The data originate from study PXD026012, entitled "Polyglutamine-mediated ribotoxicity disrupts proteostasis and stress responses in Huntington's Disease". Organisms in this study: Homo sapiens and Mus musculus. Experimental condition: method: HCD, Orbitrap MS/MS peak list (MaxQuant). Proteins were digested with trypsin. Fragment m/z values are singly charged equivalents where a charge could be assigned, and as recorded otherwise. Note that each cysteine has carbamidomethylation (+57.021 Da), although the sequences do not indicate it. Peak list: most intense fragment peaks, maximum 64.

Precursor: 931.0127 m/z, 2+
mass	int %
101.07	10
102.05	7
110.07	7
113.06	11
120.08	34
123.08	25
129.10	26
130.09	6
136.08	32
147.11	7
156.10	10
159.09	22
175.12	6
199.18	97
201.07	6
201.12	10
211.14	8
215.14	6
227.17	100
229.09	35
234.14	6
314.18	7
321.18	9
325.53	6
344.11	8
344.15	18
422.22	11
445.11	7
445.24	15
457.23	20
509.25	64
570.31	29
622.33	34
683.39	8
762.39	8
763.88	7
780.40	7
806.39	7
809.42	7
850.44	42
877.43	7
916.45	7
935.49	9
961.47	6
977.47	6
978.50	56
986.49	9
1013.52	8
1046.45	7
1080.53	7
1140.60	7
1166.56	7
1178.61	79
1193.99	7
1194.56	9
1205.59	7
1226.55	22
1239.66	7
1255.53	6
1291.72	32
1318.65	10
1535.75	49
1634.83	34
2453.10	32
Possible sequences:
* IIVDELK(lac)QEVISTSSK [0.75]
Peak assignments: 147.11 (y1) | 234.14 (y2) | 321.18 (y3) | 422.22 (y4) | 509.25 (y5) | 622.33 (y6) | 850.44 (y8) | 978.50 (y9) | 1178.61 (y10) | 1291.72 (y11) | 1535.75 (y13) | 1634.83 (y14) | 227.17 (b2) | 570.31 (b5) | 683.39 (b6) | 1140.60 (b9) | 1239.66 (b10) | 129.10 (y1-H2O) | 130.09 (y1-NH3) | 961.47 (y9-NH3) | 809.42 (y14-NH3^2+) | 199.18 (a2) | 201.12 (int IS) | 344.15 (int VDE) | 457.23 (int IVDE) | 101.07 (immonium Q) | 102.05 (immonium E)